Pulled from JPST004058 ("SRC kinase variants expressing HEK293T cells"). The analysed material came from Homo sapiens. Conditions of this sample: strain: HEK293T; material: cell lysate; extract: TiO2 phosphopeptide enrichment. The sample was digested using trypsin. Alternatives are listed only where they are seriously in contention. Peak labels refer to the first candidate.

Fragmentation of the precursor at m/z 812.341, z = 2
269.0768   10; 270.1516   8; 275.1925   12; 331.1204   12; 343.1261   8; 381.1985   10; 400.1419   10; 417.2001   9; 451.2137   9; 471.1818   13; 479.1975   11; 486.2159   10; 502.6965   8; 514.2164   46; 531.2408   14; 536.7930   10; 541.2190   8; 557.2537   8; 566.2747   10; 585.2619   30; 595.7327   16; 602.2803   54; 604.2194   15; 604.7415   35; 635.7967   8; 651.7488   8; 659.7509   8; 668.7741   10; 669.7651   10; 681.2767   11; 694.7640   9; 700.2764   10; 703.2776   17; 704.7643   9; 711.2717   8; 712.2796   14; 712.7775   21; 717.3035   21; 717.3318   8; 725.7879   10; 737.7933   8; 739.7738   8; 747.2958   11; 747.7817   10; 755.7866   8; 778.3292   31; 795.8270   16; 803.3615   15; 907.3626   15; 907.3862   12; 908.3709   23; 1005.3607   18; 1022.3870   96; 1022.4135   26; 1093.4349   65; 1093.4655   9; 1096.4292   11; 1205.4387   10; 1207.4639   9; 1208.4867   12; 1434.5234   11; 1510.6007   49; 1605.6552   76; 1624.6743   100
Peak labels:
b4	417.2001
y7-H2O++	502.6965
b5-NH3	514.2164
b5	531.2408
b6-NH3	585.2619
y9-NH3++	595.7327
b6	602.2803
internal Y[+79.9663]NFV	604.2194
y10-H2O++	659.7509
y10++	668.7741
b7-NH3	700.2764
y11-H2O++	703.2776
y11++	712.2796
y11++ M+1	712.7775
b7	717.3035
y12-NH3++	747.2958
y12++	755.7866
y5	778.3292
y6	907.3626
y7-NH3	1005.3607
y7	1022.3870
y8	1093.4349
y9	1207.4639
y12	1510.6007
Proposed peptide: LSSENADEY[+79.9663]NFVR
Confidence: high, 99%
Mods: phosphorylation on Y9
Chemical formula: C66H99N18O28P
Calculated monoisotopic mass: 1622.6614 Da
Intensity explained: 49%
Source protein: Homeodomain-interacting protein kinase 1 (HIPK1, Q86Z02)
Species: Homo sapiens
Observed mass: 1622.667 Da
Order not fixed by the main ion series: Y9-R13